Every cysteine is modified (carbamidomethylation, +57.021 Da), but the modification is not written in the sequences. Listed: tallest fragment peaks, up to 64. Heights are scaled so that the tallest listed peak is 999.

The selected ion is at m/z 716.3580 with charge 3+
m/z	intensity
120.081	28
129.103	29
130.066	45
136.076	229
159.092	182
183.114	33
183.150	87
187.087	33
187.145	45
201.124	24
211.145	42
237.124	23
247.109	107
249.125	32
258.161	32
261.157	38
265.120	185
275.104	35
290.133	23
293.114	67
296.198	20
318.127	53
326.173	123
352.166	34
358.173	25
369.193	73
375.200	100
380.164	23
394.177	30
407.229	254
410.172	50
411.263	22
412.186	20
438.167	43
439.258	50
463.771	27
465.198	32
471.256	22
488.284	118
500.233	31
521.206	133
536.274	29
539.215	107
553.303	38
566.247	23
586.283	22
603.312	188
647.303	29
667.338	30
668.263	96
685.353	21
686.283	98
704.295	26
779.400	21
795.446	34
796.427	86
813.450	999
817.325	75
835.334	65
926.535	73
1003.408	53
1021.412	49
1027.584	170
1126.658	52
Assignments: y2 +NK = 261.16; y3 +N = 375.20; y4 +L = 488.28; y5 +D = 603.31; y7 +PI = 813.45; y7²⁺ = 407.23; y8 +L = 926.54; y8²⁺ = 463.77; y9 +T = 1027.58; y10 +V = 1126.66; b2 +EY = 293.11; b5 +YTF = 704.30; b6 +M = 835.33; b7 +W = 1021.41; y1-H2O = 129.10; y3-NH3 = 358.17; y4-NH3 = 471.26; y5-NH3 = 586.28; y7-H2O = 795.45; y7-NH3 = 796.43; b2-H2O = 275.10; b3-H2O = 438.17; b4-H2O = 539.22; b5-H2O = 686.28; b6-H2O = 817.33; b7-H2O = 1003.41; a2 = 265.12; internal-VT-H2O = 183.11; internal-LP-CO = 183.15; internal-VT = 201.12; internal-LP = 211.15; internal-TF = 249.13; internal-MW-CO = 290.13; internal-MW = 318.13; internal-PID = 326.17; internal-TFM = 380.16; internal-YTF-H2O = 394.18; internal-VTLP = 411.26; internal-YTF = 412.19; internal-LPID = 439.26; internal-FMW = 465.20; internal-PIDLN = 553.30; internal-TFMW = 566.25; F immonium = 120.08; Y immonium = 136.08; W immonium = 159.09
First choice: EYYTFMWVTLPIDLNNK [0.99]
Chemical formula: C102H147N21O28S
Protein: Calcium-binding and coiled-coil domain-containing protein 2 (CALCOCO2, Q13137)
Protein's organism: Homo sapiens

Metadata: Organism(s): Homo sapiens. Peptides were produced with trypsin as the protease. The fragments were produced by HCD.